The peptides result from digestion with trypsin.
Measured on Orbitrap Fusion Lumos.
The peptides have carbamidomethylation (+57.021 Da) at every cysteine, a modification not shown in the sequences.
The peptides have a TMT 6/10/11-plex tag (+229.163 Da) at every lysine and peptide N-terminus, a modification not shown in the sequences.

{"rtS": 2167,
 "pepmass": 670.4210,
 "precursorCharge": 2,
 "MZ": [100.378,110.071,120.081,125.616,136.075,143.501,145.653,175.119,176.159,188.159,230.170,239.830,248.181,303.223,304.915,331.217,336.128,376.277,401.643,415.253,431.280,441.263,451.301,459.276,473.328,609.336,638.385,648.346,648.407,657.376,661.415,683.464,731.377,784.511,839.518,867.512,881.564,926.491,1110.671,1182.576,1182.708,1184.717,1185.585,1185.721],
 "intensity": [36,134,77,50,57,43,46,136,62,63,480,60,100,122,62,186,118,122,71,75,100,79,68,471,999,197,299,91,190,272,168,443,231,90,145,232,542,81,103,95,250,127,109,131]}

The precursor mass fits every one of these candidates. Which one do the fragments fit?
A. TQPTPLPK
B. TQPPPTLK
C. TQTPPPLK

(A)

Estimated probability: 0.99
Fragment matches: tag ion (230.170), a1 (303.223), b1 (331.217), y1 (376.277), a2 (431.280), b2-H2O (441.263), b2 (459.276), y2 (473.328), b4 (657.376), precursor-H2O^2+ (661.415), y4 (683.464), y5 (784.511), a6 (839.518), b6 (867.512), y6 (881.564)